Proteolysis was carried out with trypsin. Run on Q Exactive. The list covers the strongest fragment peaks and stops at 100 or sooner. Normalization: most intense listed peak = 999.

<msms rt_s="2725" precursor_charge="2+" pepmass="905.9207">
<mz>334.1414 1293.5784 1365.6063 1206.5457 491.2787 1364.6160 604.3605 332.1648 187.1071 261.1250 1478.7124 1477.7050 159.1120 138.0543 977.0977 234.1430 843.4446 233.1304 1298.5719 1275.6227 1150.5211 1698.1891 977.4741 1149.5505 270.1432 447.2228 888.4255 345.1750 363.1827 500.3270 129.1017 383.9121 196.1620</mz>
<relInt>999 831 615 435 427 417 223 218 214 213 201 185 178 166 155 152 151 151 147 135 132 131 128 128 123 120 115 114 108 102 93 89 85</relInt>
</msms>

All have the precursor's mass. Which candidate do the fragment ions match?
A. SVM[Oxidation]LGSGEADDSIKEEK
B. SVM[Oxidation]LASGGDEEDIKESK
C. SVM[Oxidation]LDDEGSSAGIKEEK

It is B, SVM[Oxidation]LASGGDEEDIKESK.

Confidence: 99%
Peaks accounted for:
129.1017,y1-H2O
159.1120,a2
187.1071,b2
233.1304,int M[Oxidation]L-CO
234.1430,y2
261.1250,int M[Oxidation]L
270.1432,b3-CH4SO
332.1648,int M[Oxidation]LA
334.1414,b3
345.1750,y3-H2O
363.1827,y3
447.2228,b4
491.2787,y4
604.3605,y5
977.4741,y8
1206.5457,y11
1293.5784,y12
1364.6160,y13
1477.7050,y14
1478.7124,y14 iso1